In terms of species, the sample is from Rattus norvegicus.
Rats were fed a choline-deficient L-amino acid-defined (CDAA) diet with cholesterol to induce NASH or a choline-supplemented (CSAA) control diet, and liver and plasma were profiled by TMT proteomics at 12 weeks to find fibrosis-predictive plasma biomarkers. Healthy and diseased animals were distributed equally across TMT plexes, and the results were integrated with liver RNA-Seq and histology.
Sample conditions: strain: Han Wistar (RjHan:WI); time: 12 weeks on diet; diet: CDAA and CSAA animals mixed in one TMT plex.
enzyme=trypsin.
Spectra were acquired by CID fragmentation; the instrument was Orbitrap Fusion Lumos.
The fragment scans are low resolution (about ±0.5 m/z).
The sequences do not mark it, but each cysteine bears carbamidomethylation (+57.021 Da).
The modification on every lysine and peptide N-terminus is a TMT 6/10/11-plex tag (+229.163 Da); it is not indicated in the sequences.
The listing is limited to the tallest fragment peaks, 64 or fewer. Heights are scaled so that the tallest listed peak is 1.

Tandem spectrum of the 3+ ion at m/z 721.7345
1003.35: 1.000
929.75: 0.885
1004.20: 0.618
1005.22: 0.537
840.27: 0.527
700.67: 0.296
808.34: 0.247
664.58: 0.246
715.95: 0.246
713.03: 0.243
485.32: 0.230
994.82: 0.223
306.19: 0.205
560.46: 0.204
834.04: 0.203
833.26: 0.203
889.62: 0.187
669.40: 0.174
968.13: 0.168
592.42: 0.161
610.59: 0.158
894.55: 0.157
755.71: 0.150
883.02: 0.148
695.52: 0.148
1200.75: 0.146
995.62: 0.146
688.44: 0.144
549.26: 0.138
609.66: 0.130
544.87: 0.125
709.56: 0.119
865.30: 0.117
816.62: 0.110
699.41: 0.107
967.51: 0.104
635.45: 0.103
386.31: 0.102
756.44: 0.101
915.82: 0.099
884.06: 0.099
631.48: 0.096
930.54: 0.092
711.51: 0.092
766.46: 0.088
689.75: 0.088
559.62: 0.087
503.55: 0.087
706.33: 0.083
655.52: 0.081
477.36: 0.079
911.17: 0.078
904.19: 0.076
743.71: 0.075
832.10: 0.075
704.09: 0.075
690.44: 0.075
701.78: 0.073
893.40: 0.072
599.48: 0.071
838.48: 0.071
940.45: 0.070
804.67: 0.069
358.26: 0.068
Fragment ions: 306.19 is y_2 +MR, 549.26 is y_4 +NE, 635.45 is y_8++, 699.41 is y_9++ +Q, 840.27 is y_12++ +PLA, 560.46 is y_12+++, 889.62 is y_13++ +V, 386.31 is b_2 +GV, 485.32 is b_3 +V, 695.52 is b_5 +PL, 766.46 is b_6 +A, 894.55 is b_7 +Q, 743.71 is b_10++ +SFK, 808.34 is b_11++ +E, 865.30 is b_12++ +N, 929.75 is b_13++ +E, 690.44 is y_9-H2O++, 358.26 is a_2, 715.95 is precursor-H2O+++
Best candidate: GVVPLAQSFKENEMR (prob. 0.99)
Formula: C90[13C]8H161N23[15N]2O27S; Calculated mass: 2162.1924 Da; Mass error: -4.9 ppm; Intensity explained: 35%; Backbone bonds with an ion: 9 of 14; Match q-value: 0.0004; Observed mass: 2162.182 Da